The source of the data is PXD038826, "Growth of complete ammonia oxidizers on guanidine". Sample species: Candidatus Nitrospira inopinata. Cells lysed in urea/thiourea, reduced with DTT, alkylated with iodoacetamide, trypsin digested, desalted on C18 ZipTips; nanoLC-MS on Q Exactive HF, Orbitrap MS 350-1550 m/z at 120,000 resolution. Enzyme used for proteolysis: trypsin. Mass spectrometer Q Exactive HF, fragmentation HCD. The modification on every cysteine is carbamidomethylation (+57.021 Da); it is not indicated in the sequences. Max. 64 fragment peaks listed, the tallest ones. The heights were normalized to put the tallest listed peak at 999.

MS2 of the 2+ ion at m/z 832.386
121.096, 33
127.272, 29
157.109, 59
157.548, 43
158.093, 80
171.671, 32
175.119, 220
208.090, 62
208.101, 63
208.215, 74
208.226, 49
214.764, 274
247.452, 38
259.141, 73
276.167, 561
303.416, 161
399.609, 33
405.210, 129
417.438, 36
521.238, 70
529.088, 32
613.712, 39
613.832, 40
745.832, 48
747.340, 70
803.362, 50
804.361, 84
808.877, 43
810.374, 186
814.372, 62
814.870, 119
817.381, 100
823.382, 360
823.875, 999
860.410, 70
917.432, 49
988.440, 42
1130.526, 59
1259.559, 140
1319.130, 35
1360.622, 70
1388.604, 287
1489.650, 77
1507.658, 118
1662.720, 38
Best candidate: RGSGGSGTSGPSAAEETR
Estimated probability: 90%
Modified residues: none | Backbone bonds with an ion: 8 of 17 | Neutral mass: 1662.757 Da | Order not shown by the fragments: G2-S9, P11-S12
Peak assignments: 157.11 -> y1-H2O, 158.09 -> y1-NH3, 175.12 -> y1, 259.14 -> y2-NH3, 276.17 -> y2, 405.21 -> y3, 521.24 -> b13-H2O++, 747.34 -> b9, 804.36 -> b10, 823.38 -> p-H2O++, 823.88 -> p-NH3++, 860.41 -> y8, 917.43 -> y9, 988.44 -> b12, 1130.53 -> b14, 1259.56 -> b15, 1388.60 -> b16, 1489.65 -> b17, 1507.66 -> y17